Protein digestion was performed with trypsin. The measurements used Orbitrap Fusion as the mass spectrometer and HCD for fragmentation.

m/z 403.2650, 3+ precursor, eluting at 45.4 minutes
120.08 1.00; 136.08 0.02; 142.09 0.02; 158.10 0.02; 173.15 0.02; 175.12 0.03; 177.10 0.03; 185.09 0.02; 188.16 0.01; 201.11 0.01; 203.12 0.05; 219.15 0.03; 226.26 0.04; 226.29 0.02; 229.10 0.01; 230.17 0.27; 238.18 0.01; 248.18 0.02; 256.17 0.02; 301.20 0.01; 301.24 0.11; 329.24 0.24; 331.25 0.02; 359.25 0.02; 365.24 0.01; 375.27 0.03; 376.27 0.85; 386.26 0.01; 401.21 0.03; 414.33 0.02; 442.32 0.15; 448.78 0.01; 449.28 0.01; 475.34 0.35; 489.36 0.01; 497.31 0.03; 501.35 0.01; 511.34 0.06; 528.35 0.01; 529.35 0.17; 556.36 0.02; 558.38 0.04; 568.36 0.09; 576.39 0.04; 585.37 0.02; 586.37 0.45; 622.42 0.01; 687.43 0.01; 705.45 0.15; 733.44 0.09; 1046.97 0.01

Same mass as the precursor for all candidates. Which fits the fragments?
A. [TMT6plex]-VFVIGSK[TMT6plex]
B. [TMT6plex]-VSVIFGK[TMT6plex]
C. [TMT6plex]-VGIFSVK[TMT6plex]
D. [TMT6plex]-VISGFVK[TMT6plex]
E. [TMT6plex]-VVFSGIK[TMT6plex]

Best fit: D

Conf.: 95%
Identified fragments: 376.27 y1 | 475.34 y2 | 238.18 y2++ | 622.42 y3 | 329.24 b1 | 442.32 b2 | 529.35 b3 | 586.37 b4 | 733.44 b5 | 359.25 y1-NH3 | 511.34 b3-H2O | 568.36 b4-H2O | 301.24 a1 | 414.33 a2 | 558.38 a4 | 705.45 a5 | 120.08 F immonium | 230.17 intact tag